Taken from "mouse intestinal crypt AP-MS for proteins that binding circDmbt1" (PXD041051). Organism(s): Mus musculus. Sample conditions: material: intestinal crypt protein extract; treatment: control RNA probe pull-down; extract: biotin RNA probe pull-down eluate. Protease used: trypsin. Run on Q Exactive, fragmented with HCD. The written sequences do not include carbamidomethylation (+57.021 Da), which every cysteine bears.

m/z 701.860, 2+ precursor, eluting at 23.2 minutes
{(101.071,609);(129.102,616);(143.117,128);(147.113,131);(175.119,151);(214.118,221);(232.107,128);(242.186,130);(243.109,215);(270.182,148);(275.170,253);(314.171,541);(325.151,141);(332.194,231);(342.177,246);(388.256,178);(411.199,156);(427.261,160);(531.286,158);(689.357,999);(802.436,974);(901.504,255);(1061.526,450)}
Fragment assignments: immonium Q at 101.071, y_1-H2O at 129.102, y_1 at 147.113, b_2 at 214.118, int(NQ) at 243.109, int(VIG) at 270.182, b_3-NH3 at 325.151, y_3 at 332.194, b_3 at 342.177, y_5 at 531.286, y_7 at 689.357, y_8 at 802.436, y_9 at 901.504, y_10 at 1061.526
Candidates, best first:
  VNQCVIGTAQANK [very high]
Calculated monoisotopic mass: 1401.7034 Da | Explained intensity: 75% | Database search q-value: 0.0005 | Residues the ladder does not order: V1-N2, G7-T8, A9-Q10, A11-N12